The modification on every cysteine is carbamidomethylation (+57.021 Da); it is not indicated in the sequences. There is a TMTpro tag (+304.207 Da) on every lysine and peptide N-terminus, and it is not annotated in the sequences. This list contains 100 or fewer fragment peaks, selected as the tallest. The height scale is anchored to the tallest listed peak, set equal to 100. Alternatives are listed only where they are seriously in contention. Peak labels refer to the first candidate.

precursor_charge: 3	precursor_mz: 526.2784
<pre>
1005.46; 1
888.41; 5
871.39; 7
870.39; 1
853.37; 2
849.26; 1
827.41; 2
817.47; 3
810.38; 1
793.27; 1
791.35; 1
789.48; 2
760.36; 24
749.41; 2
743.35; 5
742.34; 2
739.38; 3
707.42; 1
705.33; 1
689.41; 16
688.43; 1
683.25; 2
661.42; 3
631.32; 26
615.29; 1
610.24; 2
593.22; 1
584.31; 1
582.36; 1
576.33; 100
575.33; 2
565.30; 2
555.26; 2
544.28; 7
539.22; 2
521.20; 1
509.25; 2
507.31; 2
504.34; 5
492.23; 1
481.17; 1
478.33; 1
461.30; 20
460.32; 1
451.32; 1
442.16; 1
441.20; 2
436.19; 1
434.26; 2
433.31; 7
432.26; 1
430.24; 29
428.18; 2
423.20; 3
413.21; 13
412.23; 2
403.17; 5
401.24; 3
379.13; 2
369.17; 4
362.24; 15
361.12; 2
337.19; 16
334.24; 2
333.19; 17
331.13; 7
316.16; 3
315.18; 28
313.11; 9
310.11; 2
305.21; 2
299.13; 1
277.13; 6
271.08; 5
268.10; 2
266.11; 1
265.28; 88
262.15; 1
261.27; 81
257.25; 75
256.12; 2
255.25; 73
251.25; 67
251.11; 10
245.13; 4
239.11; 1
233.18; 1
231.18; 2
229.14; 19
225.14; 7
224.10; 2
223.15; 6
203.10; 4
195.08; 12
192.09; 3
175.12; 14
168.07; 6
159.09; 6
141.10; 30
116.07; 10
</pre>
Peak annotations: y1 = 175.12 | y2 = 262.15 | y3 = 333.19 | y4 = 430.24 | y5 = 544.28 | y6 = 631.32 | y6^2+ = 316.16 | y7 = 760.36 | y8 = 888.41 | b1 = 362.24 | b2 = 461.30 | b3 = 576.33 | b4 = 689.41 | b5 = 817.47 | y2-NH3 = 245.13 | y3-H2O = 315.18 | y4-H2O = 412.23 | y4-NH3 = 413.21 | y7-H2O = 742.34 | y8-NH3 = 871.39 | y8-NH3^2+ = 436.19 | a1 = 334.24 | a2 = 433.31 | a4 = 661.42 | a5 = 789.48 | int. ESN = 331.13 | int. ESNP = 428.18 | cleaved tag = 305.21
Sequences that fit:
1. GVDLQESNPASR: 99%
PTMs: only the fixed ones
Elemental formula: C59[13C]7H110N18[15N]2O24
Calculated monoisotopic mass: 1575.8177 Da
Precursor error: -2.8 ppm
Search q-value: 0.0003
Protein match: small monomeric GTPase (Rab5c, G3HLW5)
Position in protein: 199-210
Order not fixed by the main ion series: none

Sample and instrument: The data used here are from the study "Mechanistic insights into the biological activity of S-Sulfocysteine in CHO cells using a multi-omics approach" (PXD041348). The sample was obtained from Cricetulus griseus. Proteolytic enzyme: trypsin. Instrument: timsTOF Pro.